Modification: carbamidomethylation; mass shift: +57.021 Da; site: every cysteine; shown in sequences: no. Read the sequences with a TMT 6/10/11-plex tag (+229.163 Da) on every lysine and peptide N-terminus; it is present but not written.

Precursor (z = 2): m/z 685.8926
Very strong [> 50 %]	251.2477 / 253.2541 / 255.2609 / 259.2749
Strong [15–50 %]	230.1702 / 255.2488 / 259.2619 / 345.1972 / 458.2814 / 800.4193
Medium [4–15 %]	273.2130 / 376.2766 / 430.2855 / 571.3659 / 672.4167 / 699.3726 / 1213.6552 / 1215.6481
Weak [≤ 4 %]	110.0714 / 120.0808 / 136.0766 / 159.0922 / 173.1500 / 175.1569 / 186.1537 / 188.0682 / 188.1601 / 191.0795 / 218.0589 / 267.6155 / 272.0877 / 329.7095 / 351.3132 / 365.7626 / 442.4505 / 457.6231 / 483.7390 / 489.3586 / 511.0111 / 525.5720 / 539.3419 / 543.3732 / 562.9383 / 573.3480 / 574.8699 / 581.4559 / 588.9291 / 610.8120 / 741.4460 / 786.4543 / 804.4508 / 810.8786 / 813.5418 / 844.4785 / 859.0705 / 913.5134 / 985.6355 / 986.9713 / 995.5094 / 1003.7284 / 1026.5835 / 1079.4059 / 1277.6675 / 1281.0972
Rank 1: DLITCYK (prob. 99%)
Formula: C56[13C]8H105N11[15N]2O17S | Theoretical neutral mass: 1369.7681 Da | Backbone bonds with an ion: 6 of 6 | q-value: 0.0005 | From protein: Uncharacterized protein (MGAL_10B082967, A0A8B6C8Q4)
Fragment assignments: 376.2766: y(1), 539.3419: y(2), 699.3726: y(3), 800.4193: y(4), 913.5134: y(5), 1026.5835: y(6), 345.1972: b(1), 458.2814: b(2), 571.3659: b(3), 672.4167: b(4), 995.5094: b(6), 430.2855: a(2), 543.3732: a(3), 136.0766: imm. Y, 230.1702: tag ion

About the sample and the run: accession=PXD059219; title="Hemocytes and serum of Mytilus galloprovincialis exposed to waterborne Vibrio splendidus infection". Derived from Mytilus galloprovincialis. Sample conditions: run type: fraction series; material: hemocytes; tmt mix: 5 control and 5 Vibrio splendidus infected pools; fraction: high pH fraction 6. Protease for the digest: trypsin. Spectra were acquired on LTQ Orbitrap Elite.